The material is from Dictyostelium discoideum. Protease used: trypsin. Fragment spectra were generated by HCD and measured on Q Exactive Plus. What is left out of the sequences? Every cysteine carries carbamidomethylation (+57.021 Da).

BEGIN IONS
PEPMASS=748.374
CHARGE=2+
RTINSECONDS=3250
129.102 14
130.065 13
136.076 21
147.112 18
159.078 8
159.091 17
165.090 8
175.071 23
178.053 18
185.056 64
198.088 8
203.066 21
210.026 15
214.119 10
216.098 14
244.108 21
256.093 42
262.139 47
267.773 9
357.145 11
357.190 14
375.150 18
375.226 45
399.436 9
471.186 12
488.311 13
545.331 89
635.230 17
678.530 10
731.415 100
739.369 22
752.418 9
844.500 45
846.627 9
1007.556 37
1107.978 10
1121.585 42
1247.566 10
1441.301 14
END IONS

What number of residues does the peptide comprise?
Peptide length = 13 residues.

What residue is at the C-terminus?
Residue: lysine (K).

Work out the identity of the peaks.
147.112 -> y1 | 262.139 -> y2 | 375.226 -> y3 | 488.311 -> y4 | 545.331 -> y5 | 731.415 -> y6 | 844.500 -> y7 | 1007.556 -> y8 | 1121.585 -> y9 | 203.066 -> b2 | 375.150 -> b4 | 129.102 -> y1-H2O | 185.056 -> b2-H2O | 256.093 -> b3-H2O | 357.145 -> b4-H2O | 471.186 -> b5-H2O | 635.230 -> b6-NH3 | 175.071 -> a2 | 739.369 -> precursor-H2O 2+ | 159.078 -> int SA | 198.088 -> int TN-H2O | 216.098 -> int TN | 244.108 -> int WG | 357.190 -> int IWG | 136.076 -> imm. Y | 159.091 -> imm. W

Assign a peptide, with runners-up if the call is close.
DSATNYIWGLLDK, very strong, 99%

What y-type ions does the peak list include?
y1, y2, y3, y4, y5, y6, y7, y8 and y9.

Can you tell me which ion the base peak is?
Peak at m/z 731.415, assigned y6: the last 6 residues (WGLLDK), charge 1+.

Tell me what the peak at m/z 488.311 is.
Peak m/z 488.311 -> y4: the last 4 residues (LLDK), charge 1+.

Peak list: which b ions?
b2 and b4.